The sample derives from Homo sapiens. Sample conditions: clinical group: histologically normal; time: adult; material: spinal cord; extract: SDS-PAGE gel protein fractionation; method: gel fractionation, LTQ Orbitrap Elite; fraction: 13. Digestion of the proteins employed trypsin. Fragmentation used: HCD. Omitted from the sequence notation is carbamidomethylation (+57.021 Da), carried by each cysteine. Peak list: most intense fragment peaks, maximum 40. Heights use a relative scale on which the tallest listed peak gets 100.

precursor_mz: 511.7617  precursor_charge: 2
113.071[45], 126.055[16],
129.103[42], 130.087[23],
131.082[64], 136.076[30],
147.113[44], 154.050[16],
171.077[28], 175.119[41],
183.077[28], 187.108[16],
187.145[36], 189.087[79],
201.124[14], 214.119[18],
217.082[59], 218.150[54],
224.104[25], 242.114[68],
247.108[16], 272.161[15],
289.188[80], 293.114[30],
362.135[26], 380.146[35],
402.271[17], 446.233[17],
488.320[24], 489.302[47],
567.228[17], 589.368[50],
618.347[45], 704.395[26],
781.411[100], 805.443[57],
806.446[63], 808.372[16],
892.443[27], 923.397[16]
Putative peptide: [Acetyl]-AQYESLAAK - 50%; or [Acetyl]-AQYESIAAK - 50%
Mass alone cannot separate the I and L versions.
Precursor neutral mass: 1021.509 Da
Ions assigned for the first candidate:
- 781.411: y7+
- 289.188: y3+
- 189.087: internal ES-CO
- 242.114: b2+
- 217.082: internal ES
- 218.150: y2+
- 489.302: y5+
- 618.347: y6+
- 147.113: y1+
- 129.103: y1-H2O+
- 380.146: internal YES
- 136.076: imm Y
- 293.114: internal YE
- 892.443: y8-NH3+
- 362.135: internal YES-H2O
- 224.104: b2-H2O+
- 130.087: y1-NH3+
- 214.119: a2+
- 402.271: y4+
- 446.233: y8-H2O++
- 272.161: y3-NH3+
- 201.124: y2-NH3+